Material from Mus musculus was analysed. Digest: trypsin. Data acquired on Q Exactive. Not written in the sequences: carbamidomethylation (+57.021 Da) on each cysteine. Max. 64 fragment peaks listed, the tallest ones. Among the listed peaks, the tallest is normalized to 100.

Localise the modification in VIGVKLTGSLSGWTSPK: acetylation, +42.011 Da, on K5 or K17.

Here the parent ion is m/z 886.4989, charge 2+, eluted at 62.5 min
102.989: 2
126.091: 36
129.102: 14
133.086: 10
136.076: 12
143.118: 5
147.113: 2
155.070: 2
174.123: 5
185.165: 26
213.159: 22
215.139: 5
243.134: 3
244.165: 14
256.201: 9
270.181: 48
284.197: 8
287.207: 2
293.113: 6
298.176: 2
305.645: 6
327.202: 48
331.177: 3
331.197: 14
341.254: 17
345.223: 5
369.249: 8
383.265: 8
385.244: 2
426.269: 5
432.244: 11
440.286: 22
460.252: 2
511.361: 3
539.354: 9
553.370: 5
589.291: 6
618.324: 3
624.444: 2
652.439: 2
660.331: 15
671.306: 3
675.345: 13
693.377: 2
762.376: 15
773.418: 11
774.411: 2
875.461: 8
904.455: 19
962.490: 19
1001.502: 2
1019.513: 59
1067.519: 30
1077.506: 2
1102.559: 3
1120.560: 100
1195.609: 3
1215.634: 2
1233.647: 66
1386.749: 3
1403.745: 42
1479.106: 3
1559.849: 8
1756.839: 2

The modification resides on K5; written in full, VIGVK[+42.0106]LTGSLSGWTSPK. y10+ at 1019.513, y11+ at 1120.560 and y12+ at 1233.647 can be explained by K5 but not by K17.

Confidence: 99%
Marked peaks: 147.113 is y1+ +K, 244.165 is y2+ +P, 331.197 is y3+ +S, 432.244 is y4+ +T, 618.324 is y5+ +W, 675.345 is y6+ +G, 762.376 is y7+ +S, 875.461 is y8+ +L, 962.490 is y9+ +S, 1019.513 is y10+ +G, 1120.560 is y11+ +T, 1233.647 is y12+ +L, 1403.745 is y13+ +K[+42.0106], 1559.849 is y15+ +GV, 213.159 is b2+ +VI, 270.181 is b3+ +G, 369.249 is b4+ +V, 539.354 is b5+ +K[+42.0106], 652.439 is b6+ +L, 129.102 is y1-H2O+, 1001.502 is y10-H2O+, 1102.559 is y11-H2O+, 1215.634 is y12-H2O+, 693.377 is y13-H2O++, 185.165 is a2+, 341.254 is a4+, 511.361 is a5+, 624.444 is a6+, 215.139 is int. LT, 256.201 is int. K[+42.0106]L-CO, 284.197 is int. K[+42.0106]L, 327.202 is int. GVK[+42.0106], 383.265 is int. VK[+42.0106]L, 385.244 is int. K[+42.0106]LT, 440.286 is int. IGVK[+42.0106], 126.091 is immonium K(ac)-NH3, 143.118 is immonium K(ac)